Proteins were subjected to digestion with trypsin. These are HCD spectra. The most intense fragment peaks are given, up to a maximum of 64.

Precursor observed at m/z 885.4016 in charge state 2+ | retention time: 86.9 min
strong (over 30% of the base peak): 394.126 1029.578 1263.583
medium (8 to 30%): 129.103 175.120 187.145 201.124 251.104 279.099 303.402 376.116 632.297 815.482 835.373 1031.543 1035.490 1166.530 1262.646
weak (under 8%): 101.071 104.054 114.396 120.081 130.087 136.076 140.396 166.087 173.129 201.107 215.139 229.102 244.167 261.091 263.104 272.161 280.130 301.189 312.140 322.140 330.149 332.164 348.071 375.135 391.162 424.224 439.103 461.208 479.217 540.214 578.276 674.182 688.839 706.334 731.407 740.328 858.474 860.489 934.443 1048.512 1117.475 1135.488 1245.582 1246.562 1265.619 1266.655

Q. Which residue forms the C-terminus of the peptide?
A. That is lysine (K).

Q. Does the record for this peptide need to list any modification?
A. Yes, modified as follows: carbamidomethylation on C11.

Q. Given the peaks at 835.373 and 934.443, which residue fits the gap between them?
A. A residue mass of 99.068, that of valine (V), matches the observed gap of 99.070.

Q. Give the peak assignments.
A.
ion	m/z
y4	578.28
y5 +Q	706.33
y6 +E	835.37
y7 +V	934.44
y8 +T	1035.49
y9 +M	1166.53
y10 +P	1263.58
y10++	632.30
y11++ +I	688.84
b2 +DY	279.10
b3 +D	394.13
y1-H2O	129.10
y1-NH3	130.09
y10-H2O	1245.58
y10-NH3	1246.56
b2-H2O	261.09
b3-H2O	376.12
a2	251.10
internal-TV-CO	173.13
internal-PM-CO	201.11
internal-TV	201.12
internal-PM	229.10
internal-PMT-H2O	312.14
internal-PMT	330.15
internal-MTV	332.16
internal-MTVE	461.21
imm(Q)	101.07
imm(M)	104.05
imm(Y)	136.08

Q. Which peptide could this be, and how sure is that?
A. DYDIPMTVEQC(+57.02)RDK [high, 99%]

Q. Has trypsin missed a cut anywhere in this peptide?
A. The missed-cleavage count is 1, with no cut after R12.